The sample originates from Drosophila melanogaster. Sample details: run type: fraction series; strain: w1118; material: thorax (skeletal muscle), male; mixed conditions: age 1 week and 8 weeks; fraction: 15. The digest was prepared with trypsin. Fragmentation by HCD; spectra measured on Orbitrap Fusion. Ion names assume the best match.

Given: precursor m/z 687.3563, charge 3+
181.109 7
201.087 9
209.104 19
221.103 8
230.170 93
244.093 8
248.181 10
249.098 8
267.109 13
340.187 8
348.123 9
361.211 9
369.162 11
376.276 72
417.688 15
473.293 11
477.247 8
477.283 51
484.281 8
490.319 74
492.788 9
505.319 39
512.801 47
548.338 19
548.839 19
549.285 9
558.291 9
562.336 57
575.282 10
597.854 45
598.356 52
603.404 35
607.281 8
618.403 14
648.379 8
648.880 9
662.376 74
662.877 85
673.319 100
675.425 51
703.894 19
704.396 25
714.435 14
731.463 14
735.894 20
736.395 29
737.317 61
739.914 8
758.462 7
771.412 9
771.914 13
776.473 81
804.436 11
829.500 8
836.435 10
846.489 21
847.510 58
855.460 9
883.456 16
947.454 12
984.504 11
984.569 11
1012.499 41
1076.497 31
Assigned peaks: 673.319 b4-CH4SO; 230.170 tag ion; 662.877 y10++ isotope; 776.473 y5; 662.376 y10++; 376.276 y1; 737.317 b4; 847.510 y6; 675.425 y4; 1012.499 b7-CH4SO; 505.319 y2; 1076.497 b7; 883.456 b6-CH4SO; 618.403 y3; 947.454 b6; 984.569 y7; 492.788 y7++; 361.211 b1; 558.291 b3-CH4SO; 477.247 int PLEH; 607.281 b8++; 829.500 y6-H2O; 340.187 int PLE; 758.462 y5-H2O
Suggested sequence: [TMT6plex]-MM[Oxidation]NDPLEHATGIEK[TMT6plex] (leaning); [TMT6plex]-M[Oxidation]MNDPLEHATGIEK[TMT6plex] (doubtful)
The fragments leave the site open.
Protein's organism: Drosophila melanogaster